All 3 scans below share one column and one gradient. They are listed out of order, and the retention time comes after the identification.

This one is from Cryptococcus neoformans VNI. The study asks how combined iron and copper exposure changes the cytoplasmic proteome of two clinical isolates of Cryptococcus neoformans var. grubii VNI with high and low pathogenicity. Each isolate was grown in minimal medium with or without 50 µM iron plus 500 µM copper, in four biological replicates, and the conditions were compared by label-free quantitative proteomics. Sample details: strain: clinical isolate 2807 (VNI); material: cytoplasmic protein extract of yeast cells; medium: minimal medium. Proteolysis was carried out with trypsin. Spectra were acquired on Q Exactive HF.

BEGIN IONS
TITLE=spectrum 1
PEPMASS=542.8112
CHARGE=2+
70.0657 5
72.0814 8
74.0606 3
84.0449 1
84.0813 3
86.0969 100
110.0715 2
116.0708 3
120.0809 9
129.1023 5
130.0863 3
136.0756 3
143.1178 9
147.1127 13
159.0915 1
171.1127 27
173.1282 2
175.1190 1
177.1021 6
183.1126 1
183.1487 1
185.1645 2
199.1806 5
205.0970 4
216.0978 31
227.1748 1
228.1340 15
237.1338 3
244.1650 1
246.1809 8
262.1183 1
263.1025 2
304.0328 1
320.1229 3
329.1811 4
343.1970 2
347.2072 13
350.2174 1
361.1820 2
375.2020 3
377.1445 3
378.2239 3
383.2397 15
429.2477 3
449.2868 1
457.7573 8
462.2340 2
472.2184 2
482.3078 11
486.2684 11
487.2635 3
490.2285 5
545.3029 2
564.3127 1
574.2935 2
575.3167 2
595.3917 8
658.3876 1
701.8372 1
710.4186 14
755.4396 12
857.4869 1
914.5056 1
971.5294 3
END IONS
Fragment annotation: 86.0969 -> immonium L/I, 171.1127 -> b2, 383.2397 -> y3, 228.1340 -> b3, 710.4186 -> y6, 347.2072 -> a4, 147.1127 -> y1, 482.3078 -> y4, 486.2684 -> y9^2+, 120.0809 -> immonium F, 143.1178 -> a2, 246.1809 -> y2, 457.7573 -> y8^2+, 595.3917 -> y5, 72.0814 -> immonium V, 177.1021 -> internal GF-28, 129.1023 -> y1-18, 490.2285 -> b5, 205.0970 -> internal GF, 971.5294 -> y9, 130.0863 -> y1-17, 237.1338 -> internal VH, 377.1445 -> internal GGFD, 375.2020 -> b4, 429.2477 -> y7^2+, 84.0813 -> immonium K-17, 320.1229 -> internal GFD, 110.0715 -> immonium H, 462.2340 -> a5, 263.1025 -> internal FD, 472.2184 -> b5-18, 262.1183 -> internal GGF, 914.5056 -> y8, 857.4869 -> y7, 449.2868 -> internal IVHV, 350.2174 -> internal IVH
Peptide: LGGFDIVHVK 99%
RT: 67.9 min

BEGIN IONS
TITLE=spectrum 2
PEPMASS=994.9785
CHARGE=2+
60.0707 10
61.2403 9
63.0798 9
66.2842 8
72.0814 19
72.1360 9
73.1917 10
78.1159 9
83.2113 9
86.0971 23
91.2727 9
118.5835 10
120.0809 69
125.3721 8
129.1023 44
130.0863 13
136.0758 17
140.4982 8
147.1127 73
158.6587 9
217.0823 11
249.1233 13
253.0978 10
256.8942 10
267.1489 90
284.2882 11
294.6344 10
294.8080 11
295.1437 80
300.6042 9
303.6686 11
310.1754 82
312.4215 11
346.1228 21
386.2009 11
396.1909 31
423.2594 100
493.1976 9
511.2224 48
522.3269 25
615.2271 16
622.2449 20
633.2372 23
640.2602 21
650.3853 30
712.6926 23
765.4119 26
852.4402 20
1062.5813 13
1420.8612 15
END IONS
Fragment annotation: 423.2594 -> y3, 267.1489 -> a2, 310.1754 -> y2, 295.1437 -> b2, 147.1127 -> y1, 120.0809 -> immonium F, 511.2224 -> b4, 129.1023 -> y1-18, 396.1909 -> b3, 650.3853 -> y6, 765.4119 -> y7, 522.3269 -> y4, 86.0971 -> immonium L/I, 346.1228 -> internal TDE, 640.2602 -> b5, 622.2449 -> b5-18, 852.4402 -> y8, 72.0814 -> immonium V, 136.0758 -> immonium Y, 1062.5813 -> y10, 249.1233 -> internal FT, 130.0863 -> y1-17, 217.0823 -> internal TD
Peptide: FFTDEEGTPLSN[Deamidated]GAVLYK 99%
RT: 105.7 min

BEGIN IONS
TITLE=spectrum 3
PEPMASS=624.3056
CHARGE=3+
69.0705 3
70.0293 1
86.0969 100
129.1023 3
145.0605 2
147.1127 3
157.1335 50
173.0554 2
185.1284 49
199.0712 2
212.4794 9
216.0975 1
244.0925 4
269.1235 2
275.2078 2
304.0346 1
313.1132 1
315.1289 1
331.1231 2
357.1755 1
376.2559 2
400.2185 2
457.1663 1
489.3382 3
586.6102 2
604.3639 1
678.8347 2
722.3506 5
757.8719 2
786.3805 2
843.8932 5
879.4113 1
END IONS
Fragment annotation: 86.0969 -> immonium L/I, 157.1335 -> a2, 185.1284 -> b2, 843.8932 -> y17^2+, 722.3506 -> y14^2+, 244.0925 -> internal AN[Deamidated]G, 129.1023 -> y1-18, 147.1127 -> y1, 489.3382 -> y4, 173.0554 -> internal N[Deamidated]G, 376.2559 -> y3, 678.8347 -> y13^2+, 145.0605 -> internal SG, 275.2078 -> y2, 757.8719 -> y15^2+, 786.3805 -> y16^2+, 331.1231 -> internal N[Deamidated]GAS, 586.6102 -> y18^3+, 315.1289 -> internal AN[Deamidated]GA, 357.1755 -> b4, 879.4113 -> y18^2+, 216.0975 -> internal GAS, 604.3639 -> y5
Peptide: IAN[Deamidated]GASGSSGSTEFDLTKK 99%
RT: 48.5 min